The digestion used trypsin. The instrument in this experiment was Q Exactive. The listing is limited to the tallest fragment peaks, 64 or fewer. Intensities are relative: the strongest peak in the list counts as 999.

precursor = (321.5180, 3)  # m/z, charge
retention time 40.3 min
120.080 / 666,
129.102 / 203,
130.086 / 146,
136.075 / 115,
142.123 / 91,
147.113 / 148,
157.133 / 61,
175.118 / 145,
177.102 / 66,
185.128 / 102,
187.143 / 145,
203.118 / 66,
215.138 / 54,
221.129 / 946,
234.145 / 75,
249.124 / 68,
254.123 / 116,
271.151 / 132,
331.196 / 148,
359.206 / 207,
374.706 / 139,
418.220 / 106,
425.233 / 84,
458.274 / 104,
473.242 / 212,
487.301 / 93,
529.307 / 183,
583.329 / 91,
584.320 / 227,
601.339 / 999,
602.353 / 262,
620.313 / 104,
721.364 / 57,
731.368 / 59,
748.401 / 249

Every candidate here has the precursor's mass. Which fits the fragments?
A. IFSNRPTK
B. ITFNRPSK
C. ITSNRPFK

B: ITFNRPSK.

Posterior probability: 99%
Labelled peaks: 147.113 -> y1; 234.145 -> y2; 331.196 -> y3; 487.301 -> y4; 601.339 -> y5; 748.401 -> y6; 374.706 -> y6++; 425.233 -> y7++; 215.138 -> b2; 129.102 -> y1-H2O; 130.086 -> y1-NH3; 583.329 -> y5-H2O; 584.320 -> y5-NH3; 187.143 -> a2; 221.129 -> int(TF-CO); 249.124 -> int(TF); 271.151 -> int(NR); 418.220 -> int(FNR); 120.080 -> immonium F